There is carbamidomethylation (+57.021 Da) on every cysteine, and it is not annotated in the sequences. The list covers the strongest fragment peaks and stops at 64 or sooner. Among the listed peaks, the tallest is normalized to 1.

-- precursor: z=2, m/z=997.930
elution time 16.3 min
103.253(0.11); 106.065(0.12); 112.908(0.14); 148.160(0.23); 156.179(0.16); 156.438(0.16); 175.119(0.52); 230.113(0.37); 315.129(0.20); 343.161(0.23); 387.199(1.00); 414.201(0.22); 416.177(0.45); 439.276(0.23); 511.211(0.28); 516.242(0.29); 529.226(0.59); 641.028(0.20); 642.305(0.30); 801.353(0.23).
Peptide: [+42.0106]-ATQADLMELDM[+15.9949]AMEPDR (tentative, 50%); else [+42.0106]-ATQADLM[+15.9949]ELDMAMEPDR (doubtful, 25%); else [+42.0106]-ATQADLMELDMAM[+15.9949]EPDR (doubtful, 15%)
Too few site-determining ions to place the modification firmly.
Precursor neutral mass: 1993.845 Da
Peaks accounted for for the leading candidate: 175.12 y1+, 387.20 y3+, 516.24 y4+, 343.16 b3+, 414.20 b4+, 529.23 b5+, 642.31 b6+, 801.35 y7-CH4SO+, 511.21 b5-H2O+, 230.11 int(TQ), 315.13 int(QAD), 416.18 int(TQAD)

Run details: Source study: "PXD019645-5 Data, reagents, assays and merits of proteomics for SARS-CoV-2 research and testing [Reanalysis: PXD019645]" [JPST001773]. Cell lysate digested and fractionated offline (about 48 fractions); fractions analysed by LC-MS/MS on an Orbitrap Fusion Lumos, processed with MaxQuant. Cleavage enzyme: trypsin. MS/MS acquired on Orbitrap Fusion Lumos.